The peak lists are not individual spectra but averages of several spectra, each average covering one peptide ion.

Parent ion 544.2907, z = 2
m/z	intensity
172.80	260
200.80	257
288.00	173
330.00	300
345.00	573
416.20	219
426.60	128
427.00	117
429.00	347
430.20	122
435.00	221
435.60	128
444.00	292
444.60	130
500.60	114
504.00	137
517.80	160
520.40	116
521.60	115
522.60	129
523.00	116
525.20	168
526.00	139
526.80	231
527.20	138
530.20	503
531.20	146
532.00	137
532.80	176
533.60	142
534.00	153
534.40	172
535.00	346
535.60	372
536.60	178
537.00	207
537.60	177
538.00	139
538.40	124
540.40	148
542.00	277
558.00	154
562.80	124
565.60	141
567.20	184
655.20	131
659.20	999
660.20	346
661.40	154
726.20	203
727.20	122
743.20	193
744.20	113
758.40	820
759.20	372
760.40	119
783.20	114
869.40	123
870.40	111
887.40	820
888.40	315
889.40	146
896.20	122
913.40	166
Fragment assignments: 288.00 is y2 +LR | 345.00 is y3 +G | 416.20 is y4 +A | 530.20 is y5 +N | 659.20 is y6 +E | 758.40 is y7 +V | 887.40 is y8 +E | 200.80 is b2 +SL | 330.00 is b3 +E | 429.00 is b4 +V | 558.00 is b5 +E | 743.20 is b7 +NA | 913.40 is b9 +GL | 655.20 is b6-17 | 726.20 is b7-17 | 783.20 is b8-17 | 896.20 is b9-17 | 535.60 is p-18^2 | 531.20 is y5 M+1 | 660.20 is y6 M+1 | 727.20 is b7-17 M+1 | 744.20 is b7 M+1 | 888.40 is y8 M+1
What it could be: {"SLEVENAGLR": "99%"}
PTMs: none
Theoretical neutral mass: 1086.5669 Da
Bond coverage: 8 of 9

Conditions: The sample was sourced from Danio rerio. Fragmentation method: CID. Fragments were measured at unit resolution, so match them within 0.5 m/z.